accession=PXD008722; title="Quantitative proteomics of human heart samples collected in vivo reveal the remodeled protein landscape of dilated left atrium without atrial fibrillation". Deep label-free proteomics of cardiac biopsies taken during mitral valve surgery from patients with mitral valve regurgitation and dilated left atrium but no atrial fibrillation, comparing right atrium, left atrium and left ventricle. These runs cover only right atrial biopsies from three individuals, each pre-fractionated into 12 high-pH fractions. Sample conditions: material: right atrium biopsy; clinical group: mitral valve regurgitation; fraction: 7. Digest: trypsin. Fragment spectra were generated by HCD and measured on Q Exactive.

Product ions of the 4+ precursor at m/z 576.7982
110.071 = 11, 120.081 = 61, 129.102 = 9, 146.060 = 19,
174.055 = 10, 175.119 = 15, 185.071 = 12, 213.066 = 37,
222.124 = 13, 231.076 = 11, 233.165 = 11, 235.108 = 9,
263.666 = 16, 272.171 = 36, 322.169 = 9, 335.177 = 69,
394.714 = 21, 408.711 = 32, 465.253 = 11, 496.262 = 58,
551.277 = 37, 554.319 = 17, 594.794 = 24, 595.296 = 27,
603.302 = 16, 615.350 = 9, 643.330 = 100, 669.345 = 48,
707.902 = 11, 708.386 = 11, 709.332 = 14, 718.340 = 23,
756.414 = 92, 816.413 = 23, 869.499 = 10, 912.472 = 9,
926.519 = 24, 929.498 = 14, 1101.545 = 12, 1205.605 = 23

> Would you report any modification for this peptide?
Yes. What should be reported: oxidation to kynurenine on W11.

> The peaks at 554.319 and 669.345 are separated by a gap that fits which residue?
The step is 115.026; aspartate (D) has residue mass 115.027 and matches it.

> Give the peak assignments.
| m/z | ion |
|---|---|
| 175.12 | y1 |
| 272.17 | y2 |
| 496.26 | y4 |
| 643.33 | y5 |
| 322.17 | y5²⁺ |
| 756.41 | y6 |
| 869.50 | y7 |
| 926.52 | y8 |
| 554.32 | b4 |
| 669.35 | b5 |
| 335.18 | b5²⁺ |
| 816.41 | b6 |
| 408.71 | b6²⁺ |
| 929.50 | b7 |
| 465.25 | b7²⁺ |
| 1101.55 | b9 |
| 551.28 | b9²⁺ |
| 594.79 | b10²⁺ |
| 718.34 | b12²⁺ |
| 912.47 | b7-NH3 |
| 709.33 | b12-H2O²⁺ |
| 235.11 | int(FS) |
| 110.07 | Imm-H |
| 120.08 | Imm-F |
| 595.30 | b10²⁺ iso1 |

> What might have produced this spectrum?
1) IRFHDFLGDSW(+3.99)GILFSHPR 90%

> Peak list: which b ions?
b4, b5, b6, b7, b9, b10 and b12.